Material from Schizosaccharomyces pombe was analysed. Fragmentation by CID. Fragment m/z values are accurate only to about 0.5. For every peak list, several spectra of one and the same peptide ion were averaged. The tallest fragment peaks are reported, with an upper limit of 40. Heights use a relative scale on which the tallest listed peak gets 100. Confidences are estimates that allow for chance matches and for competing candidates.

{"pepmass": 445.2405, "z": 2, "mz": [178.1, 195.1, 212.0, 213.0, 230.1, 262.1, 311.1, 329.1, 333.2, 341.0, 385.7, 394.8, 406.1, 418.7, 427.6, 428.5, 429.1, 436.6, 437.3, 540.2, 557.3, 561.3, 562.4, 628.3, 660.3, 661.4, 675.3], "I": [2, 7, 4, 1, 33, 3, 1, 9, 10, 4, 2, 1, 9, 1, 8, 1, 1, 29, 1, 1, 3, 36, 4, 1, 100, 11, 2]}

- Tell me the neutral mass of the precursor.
  888.466 Da, calculated as (m/z − 1.00728) × 2.

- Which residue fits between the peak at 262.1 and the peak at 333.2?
  Taking the difference yields 71.1, in agreement with alanine (A), residue mass 71.0.

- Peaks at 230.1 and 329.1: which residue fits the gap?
  The difference is 99.0, which corresponds to valine (V), residue mass 99.1.

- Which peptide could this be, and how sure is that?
  TQVDIASR
Match probability: 99%

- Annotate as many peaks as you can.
  y2 (262.1), y3 (333.2), y5 (561.3), y6 (660.3), b2 (230.1), b3 (329.1), b5 (557.3), b6 (628.3), y7-18^2 (385.7), b2-18 (212.0), y5+i (562.4), y6+i (661.4)